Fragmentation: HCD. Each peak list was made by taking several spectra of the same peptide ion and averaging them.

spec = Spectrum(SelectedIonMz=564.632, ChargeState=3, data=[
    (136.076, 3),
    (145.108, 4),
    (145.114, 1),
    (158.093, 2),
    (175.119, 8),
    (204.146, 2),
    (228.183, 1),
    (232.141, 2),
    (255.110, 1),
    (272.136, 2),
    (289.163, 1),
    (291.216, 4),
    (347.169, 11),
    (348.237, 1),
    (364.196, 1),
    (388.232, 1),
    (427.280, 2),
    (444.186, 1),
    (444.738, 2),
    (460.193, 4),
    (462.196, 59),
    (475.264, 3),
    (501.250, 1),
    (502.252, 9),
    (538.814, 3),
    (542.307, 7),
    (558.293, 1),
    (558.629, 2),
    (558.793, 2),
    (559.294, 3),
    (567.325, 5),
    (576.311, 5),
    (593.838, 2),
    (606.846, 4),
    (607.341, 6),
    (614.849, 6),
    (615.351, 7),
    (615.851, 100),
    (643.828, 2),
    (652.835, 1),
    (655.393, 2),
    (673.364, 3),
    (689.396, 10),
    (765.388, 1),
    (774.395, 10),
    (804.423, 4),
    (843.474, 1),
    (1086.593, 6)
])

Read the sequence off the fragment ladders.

The precursor has m/z 564.632 and charge 3+, which gives a neutral mass of 1690.874 Da.

The y ladder begins at 19.018 (water plus a proton) and is read from the C-terminus:
y1 175.119: +156.101 = R
y2 289.163: +114.044 = N
y3 388.232: +99.069 = V
y4 475.264: +87.032 = S
y5 576.311: +101.047 = T
y6 689.396: +113.085 = L/I
y7 804.423: +115.027 = D
Remaining mass between the last y ion and MH+: 887.46 = a stretch that the mass alone does not identify

In the b series, reading runs from the N-terminus and begins at a proton (1.007):
b1 232.141: +231.134 = S with the terminal +144.10
b2 347.169: +115.028 = D
b3 462.196: +115.027 = D

Between the cleavages of b 462.196 and y 804.423, by the precursor mass: 426.27 = a stretch that the mass alone does not identify

Putting the steps together: (itraq4)-SDD(426.27 Da)DLTSVNR. This is not a full sequence. L stands for leucine or isoleucine, which have the same mass.

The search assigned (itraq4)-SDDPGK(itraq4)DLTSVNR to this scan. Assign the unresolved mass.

PGK(itraq4) weighs 426.271, for the gap of 426.27.
Whole peptide: calculated 1690.873 Da, measured 1690.874.

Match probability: 99%
Peak assignments: 175.119 y1, 289.163 y2, 388.232 y3, 475.264 y4, 576.311 y5, 689.396 y6, 804.423 y7, 538.814 y8^2, 567.325 y9^2, 615.851 y10^2, 673.364 y11^2, 232.141 b1, 347.169 b2, 462.196 b3, 444.738 b6^2, 502.252 b7^2, 558.793 b8^2, 652.835 b10^2, 158.093 y1-17, 272.136 y2-17, 606.846 y10-18^2, 607.341 y10-17^2, 444.186 b3-18, 643.828 b10-18^2, 204.146 a1, 558.629 prec-18^3, 427.280 internal PGK(itraq4), 542.307 internal DPGK(itraq4), 655.393 internal PGK(itraq4)DL, 145.108 intact tag